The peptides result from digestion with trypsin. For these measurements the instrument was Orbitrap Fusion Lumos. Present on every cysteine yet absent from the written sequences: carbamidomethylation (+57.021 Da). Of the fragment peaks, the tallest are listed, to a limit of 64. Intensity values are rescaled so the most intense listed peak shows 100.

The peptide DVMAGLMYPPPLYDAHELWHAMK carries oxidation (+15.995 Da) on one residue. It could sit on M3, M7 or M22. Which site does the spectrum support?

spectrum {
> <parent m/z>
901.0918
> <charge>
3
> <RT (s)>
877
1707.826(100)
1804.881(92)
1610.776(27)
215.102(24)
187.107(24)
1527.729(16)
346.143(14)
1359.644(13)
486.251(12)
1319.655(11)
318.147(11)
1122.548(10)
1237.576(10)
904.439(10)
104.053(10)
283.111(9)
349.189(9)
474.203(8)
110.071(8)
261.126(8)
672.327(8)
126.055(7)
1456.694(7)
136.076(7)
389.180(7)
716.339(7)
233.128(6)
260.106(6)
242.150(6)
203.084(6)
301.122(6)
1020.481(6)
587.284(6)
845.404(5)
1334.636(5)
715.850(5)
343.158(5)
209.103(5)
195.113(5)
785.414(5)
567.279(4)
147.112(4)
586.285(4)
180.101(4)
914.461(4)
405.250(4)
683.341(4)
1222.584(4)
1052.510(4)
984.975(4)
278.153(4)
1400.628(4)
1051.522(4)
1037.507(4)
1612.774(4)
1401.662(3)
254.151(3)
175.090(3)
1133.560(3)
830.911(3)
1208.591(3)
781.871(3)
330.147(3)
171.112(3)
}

Modification at M7 explains b(3) at 346.143, b(5) at 474.203 and b(6) at 587.284; modification at M3 does not. There is a fit between y(13) at 1610.776, y(14) at 1707.826 and y(15) at 1804.881 and M7, and none between y(13) at 1610.776, y(14) at 1707.826 and y(15) at 1804.881 and M22. It sits on M7: DVMAGLM[+15.9949]YPPPLYDAHELWHAMK.

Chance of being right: 99%
Assignments: y(1) = 147.112, y(2) = 278.153, y(3) = 349.189, y(4) = 486.251, y(5) = 672.327, y(6) = 785.414, y(7) = 914.461, y(8) = 1051.522, y(9) = 1122.548, y(10) = 1237.576, y(11) = 1400.628, y(13) = 1610.776, y(14) = 1707.826, y(15) = 1804.881, b(2) = 215.102, b(3) = 346.143, b(5) = 474.203, b(6) = 587.284, y(2)-17 = 261.126, y(14)-18(2+) = 845.404, a(2) = 187.107, a(3) = 318.147, int. GL = 171.112, int. MA-28 = 175.090, int. PP = 195.113, int. MA = 203.084, int. AH = 209.103, int. AGL = 242.150, int. MAG = 260.106, int. PPPL = 405.250, int. PPLYD = 586.285, int. PPPLYD = 683.341, imm. M = 104.053, imm. H = 110.071, imm. Y = 136.076